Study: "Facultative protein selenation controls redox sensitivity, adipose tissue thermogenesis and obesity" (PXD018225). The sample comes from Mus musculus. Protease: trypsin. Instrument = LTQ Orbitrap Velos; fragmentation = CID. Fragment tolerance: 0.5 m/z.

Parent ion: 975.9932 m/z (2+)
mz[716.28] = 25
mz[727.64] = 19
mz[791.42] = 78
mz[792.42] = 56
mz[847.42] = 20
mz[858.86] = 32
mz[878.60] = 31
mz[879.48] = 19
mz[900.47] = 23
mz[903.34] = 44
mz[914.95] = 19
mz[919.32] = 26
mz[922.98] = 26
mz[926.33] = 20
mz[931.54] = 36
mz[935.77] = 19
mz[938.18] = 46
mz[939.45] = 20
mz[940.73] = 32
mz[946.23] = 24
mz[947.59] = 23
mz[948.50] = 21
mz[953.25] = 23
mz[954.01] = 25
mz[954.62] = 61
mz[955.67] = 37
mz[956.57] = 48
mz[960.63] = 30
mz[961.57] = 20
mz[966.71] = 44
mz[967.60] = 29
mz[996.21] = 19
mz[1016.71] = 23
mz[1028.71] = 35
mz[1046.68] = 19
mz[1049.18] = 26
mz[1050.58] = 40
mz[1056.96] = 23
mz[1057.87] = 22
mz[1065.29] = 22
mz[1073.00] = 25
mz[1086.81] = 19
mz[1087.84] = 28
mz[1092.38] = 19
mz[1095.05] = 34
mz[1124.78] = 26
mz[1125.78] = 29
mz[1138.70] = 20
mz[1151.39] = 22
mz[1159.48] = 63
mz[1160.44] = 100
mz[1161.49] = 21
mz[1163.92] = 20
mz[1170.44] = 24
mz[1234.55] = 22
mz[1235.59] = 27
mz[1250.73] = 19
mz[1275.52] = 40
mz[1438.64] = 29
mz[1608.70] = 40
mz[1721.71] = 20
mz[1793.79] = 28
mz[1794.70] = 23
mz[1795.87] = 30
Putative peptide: no peptide assigned
Neutral mass: 1949.972 Da